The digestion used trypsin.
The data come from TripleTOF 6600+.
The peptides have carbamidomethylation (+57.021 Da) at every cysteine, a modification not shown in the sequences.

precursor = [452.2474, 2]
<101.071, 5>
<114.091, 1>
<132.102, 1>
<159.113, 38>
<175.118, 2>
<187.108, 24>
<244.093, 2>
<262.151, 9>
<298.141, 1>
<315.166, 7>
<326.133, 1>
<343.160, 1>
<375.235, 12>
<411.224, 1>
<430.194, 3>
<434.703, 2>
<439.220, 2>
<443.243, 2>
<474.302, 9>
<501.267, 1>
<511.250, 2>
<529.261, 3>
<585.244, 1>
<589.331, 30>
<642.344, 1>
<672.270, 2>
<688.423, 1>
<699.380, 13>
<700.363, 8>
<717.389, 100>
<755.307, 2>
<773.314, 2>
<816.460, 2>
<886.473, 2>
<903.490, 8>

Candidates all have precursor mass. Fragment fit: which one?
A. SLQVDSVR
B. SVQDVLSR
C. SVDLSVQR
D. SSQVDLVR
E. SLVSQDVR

B, which is SVQDVLSR. The matched b and y ions number 2 for A, 12 for B, 4 for C, 2 for D and 2 for E.

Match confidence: 99%
Identified fragments: y1 = 175.12, y2 = 262.15, y3 = 375.24, y4 = 474.30, y5 = 589.33, y6 = 717.39, y7 = 816.46, b2 = 187.11, b3 = 315.17, b4 = 430.19, b5 = 529.26, b6 = 642.34, y6-18 = 699.38, y6-17 = 700.36, b3-17 = 298.14, b5-18 = 511.25, a2 = 159.11, a5 = 501.27, precursor-18^2 = 443.24, precursor = 903.49, QD internal = 244.09, VQD internal = 343.16, imm(Q) = 101.07